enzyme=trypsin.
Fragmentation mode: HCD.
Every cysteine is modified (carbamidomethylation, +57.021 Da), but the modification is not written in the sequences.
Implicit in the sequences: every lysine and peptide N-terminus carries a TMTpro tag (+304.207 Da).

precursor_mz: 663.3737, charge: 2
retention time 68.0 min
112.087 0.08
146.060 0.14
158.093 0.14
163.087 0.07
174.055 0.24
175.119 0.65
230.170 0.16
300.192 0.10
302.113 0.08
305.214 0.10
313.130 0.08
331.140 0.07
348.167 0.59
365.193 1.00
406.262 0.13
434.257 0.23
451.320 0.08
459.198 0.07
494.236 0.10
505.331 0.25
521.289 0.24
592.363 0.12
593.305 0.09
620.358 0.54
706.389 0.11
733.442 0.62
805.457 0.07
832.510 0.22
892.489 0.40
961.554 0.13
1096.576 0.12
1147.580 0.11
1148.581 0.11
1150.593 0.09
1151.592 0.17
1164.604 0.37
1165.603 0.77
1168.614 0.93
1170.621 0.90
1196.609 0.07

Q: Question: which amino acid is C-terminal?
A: Arginine (R)

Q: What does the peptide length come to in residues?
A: Peptide length = 8 residues.

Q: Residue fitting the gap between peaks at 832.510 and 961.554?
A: Taking the difference yields 129.044, in agreement with glutamate (E), residue mass 129.043.

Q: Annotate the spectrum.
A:
365.193 → y2
175.119 → y1
733.442 → b4
348.167 → y2-NH3
620.358 → b3
892.489 → y7
521.289 → b2
434.257 → b1
832.510 → b5
158.093 → y1-NH3
406.262 → a1
961.554 → b6
592.363 → a3
706.389 → y5
494.236 → y3
305.214 → intact tag
300.192 → int. SVL
593.305 → y4
112.087 → imm(R-NH3)
805.457 → y6

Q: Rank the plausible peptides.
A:
#1 ESVLVEW[+3.9949]R, 90%